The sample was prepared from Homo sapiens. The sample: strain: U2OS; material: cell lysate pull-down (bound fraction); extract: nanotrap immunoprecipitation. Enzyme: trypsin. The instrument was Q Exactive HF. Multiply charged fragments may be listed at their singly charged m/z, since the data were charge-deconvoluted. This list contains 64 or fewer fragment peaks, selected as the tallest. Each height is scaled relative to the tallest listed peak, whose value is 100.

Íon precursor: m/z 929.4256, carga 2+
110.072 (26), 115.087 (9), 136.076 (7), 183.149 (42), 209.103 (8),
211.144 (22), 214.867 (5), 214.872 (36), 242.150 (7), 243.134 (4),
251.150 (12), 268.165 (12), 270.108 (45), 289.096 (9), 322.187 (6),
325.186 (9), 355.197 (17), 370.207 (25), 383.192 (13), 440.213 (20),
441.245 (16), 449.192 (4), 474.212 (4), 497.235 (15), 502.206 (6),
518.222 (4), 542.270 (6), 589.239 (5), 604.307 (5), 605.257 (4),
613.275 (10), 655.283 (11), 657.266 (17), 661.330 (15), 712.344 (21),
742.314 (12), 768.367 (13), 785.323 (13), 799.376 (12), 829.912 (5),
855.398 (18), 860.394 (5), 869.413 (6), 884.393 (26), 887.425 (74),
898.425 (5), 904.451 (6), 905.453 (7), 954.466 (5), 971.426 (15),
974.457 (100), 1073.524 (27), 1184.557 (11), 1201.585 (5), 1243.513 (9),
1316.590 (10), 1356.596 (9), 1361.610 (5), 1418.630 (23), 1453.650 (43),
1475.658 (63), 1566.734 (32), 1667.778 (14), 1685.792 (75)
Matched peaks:
  370.21 y3 +HLT
  441.25 y4 +A
  604.31 y5 +Y
  661.33 y6 +G
  887.43 y8 +PE
  974.46 y9 +S
  1073.52 y10 +V
  1201.59 y11 +Q
  1361.61 y12 +C(+57.02)
  1418.63 y13 +G
  1475.66 y14 +G
  1685.79 y16 +PL
  270.11 b3 +GDP
  383.19 b4 +L
  440.21 b5 +G
  497.24 b6 +G
  657.27 b7 +C(+57.02)
  785.32 b8 +Q
  884.39 b9 +V
  971.43 b10 +S
  869.41 y8-H2O
  1184.56 y11-NH3
  1667.78 y16-H2O
  355.20 a4
  183.15 internal-PL-CO
  209.10 internal-AH
  211.14 internal-PL
  251.15 internal-HL
  268.17 internal-PLG
  289.10 internal-C(+57.02)Q
  322.19 internal-AHL
  325.19 internal-PLGG
  518.22 internal-PEGYA
  613.28 internal-PLGGC(+57.02)Q
  655.28 internal-PEGYAH
  110.07 Imm-H
  136.08 Imm-Y
Hits:
#1 GDPLGGC(+57.02)QVSPEGYAHLT, 99%
Calculated mass: 1856.8363 Da
Bond coverage: 13 of 17
Source protein: Protein deacetylase HDAC6 (HDAC6, Q9UBN7)
Position in protein: 746-763
Neutral mass: 1856.837 Da
Specificity: one end was not made by the enzyme